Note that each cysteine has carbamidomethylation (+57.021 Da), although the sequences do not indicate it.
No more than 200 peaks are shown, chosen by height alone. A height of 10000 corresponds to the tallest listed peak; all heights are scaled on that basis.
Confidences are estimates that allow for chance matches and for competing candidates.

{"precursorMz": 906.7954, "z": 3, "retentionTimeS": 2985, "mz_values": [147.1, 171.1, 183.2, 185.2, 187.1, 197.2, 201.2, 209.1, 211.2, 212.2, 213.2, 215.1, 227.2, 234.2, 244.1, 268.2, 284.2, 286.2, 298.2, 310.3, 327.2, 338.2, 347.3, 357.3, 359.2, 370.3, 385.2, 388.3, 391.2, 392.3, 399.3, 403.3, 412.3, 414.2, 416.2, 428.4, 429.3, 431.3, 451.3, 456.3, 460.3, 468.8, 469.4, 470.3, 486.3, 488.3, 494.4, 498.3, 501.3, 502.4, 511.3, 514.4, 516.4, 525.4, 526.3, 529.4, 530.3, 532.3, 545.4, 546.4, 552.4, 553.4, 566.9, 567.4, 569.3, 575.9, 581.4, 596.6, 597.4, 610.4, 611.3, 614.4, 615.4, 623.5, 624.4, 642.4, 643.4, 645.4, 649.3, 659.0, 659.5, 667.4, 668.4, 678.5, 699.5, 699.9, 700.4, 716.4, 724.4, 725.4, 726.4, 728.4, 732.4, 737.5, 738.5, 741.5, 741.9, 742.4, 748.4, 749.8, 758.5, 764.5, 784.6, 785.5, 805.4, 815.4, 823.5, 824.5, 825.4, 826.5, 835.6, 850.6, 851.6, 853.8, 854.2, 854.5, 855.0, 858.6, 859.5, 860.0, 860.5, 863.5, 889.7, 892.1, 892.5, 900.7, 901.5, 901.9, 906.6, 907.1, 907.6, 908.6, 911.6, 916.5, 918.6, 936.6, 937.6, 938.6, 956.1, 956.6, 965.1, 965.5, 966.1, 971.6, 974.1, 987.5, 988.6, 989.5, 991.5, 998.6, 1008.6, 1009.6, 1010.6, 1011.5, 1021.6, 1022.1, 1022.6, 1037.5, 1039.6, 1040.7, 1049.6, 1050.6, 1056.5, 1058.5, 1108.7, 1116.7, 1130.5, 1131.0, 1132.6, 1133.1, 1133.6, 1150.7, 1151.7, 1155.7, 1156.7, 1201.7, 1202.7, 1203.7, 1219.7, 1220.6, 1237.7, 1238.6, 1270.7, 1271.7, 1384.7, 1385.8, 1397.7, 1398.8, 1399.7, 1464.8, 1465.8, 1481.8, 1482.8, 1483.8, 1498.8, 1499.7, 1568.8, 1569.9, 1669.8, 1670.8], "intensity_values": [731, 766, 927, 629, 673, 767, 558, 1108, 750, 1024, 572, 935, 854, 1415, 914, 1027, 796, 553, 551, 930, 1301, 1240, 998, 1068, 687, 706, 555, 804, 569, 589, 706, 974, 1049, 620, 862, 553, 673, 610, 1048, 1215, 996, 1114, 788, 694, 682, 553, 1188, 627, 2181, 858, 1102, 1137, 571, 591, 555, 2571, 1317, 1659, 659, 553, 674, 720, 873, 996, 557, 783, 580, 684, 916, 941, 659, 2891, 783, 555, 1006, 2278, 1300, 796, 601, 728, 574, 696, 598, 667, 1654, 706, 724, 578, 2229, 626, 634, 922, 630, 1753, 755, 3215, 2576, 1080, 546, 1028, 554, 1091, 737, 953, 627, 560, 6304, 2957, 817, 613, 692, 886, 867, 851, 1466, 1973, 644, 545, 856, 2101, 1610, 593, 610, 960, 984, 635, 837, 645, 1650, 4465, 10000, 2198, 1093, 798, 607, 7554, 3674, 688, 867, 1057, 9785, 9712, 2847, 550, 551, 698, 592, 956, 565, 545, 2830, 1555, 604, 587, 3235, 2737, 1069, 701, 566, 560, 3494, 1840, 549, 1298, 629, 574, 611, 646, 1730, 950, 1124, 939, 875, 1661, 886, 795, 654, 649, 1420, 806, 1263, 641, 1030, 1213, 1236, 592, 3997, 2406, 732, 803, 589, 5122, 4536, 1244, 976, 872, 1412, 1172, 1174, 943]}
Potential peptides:
1. AHEITGDVLLTSPNDFTGLNEFLSK, 99%
Molecular formula: C121H188N30O41
Species: Nitrosopumilus maritimus
Observed mass: 2717.364 Da
Order not fixed by the main ion series: A1-H2, G6-D7, T17-G18
Explained peaks: y1 147.1, b2 209.1, y2 234.2, a3 310.3, b3 338.2, y3 347.3, b8 2+ 412.3, b4 451.3, b9 2+ 468.8, y4 494.4, b10 2+ 525.4, b5 552.4, b11 2+ 575.9, y5 623.5, b7 724.4, b7 isotope 725.4, y6 737.5, y6 isotope 738.5, y13 2+ 741.5, b8 823.5, b8 isotope 824.5, y15 2+ 835.6, y7 850.6, y16 2+ 892.1, b9-H2O 918.6, b9 936.6, b9 isotope 937.6, y9 1008.6, y9 isotope 1009.6, a10 1021.6, b10 1049.6, b10 isotope 1050.6, b11 1150.7, y10 1155.7, y10 isotope 1156.7, b12-H2O 1219.7, b12-H2O isotope 1220.6, b12 1237.7, b12 isotope 1238.6, y11 1270.7, y12 1384.7, y12 isotope 1385.8, y13-NH3 1464.8, y13-NH3 isotope 1465.8, y13 1481.8, y13 isotope 1482.8, y14 1568.8, y14 isotope 1569.9, y15 1669.8, y15 isotope 1670.8

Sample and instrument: The biological material was derived from Nitrosopumilus maritimus SCM1. Sample details: strain: SCM1; material: whole cells; medium: trace metal clean medium with 1 mM ammonia. Enzyme: trypsin. What were the spectra measured on? Orbitrap Fusion. Fragment m/z values are accurate only to about 0.5.